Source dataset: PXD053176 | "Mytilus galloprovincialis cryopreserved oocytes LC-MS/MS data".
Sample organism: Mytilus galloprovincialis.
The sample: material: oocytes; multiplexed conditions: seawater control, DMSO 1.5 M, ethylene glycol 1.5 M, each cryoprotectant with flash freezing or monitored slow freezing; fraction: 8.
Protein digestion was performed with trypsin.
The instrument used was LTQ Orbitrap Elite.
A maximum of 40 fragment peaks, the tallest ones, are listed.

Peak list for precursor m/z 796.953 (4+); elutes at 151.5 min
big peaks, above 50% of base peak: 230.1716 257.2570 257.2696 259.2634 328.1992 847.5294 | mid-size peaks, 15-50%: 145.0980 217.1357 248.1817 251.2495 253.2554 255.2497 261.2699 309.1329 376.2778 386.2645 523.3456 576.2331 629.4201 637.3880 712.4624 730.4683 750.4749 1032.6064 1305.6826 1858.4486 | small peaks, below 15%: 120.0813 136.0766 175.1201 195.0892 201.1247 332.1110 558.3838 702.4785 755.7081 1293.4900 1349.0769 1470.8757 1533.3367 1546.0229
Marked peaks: F immonium 120.0813, a2 145.0980, cleaved tag 230.1716, int(GHN) 309.1329, int(TDD) 332.1110, y1 376.2778, y2 523.3456, int(TVK[+229.1629]) 558.3838, int(PFTDD) 576.2331, b4 629.4201, y3 637.3880, b5-H2O 712.4624, b5 730.4683, y4 750.4749, y5 847.5294, y7 1032.6064, b10 1305.6826
First choice: ATVK[+229.1629]TPFTDDIILSIGHNGQPLNFK[+229.1629] (90%)
Calculated monoisotopic mass: 3183.7698 Da
Matched intensity: 48%
Bonds covered: 9 of 24
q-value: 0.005
Neutral mass: 3183.783 Da
Order not fixed by the main ion series: A1-K4, P6-D10, I11-N18, G19-Q20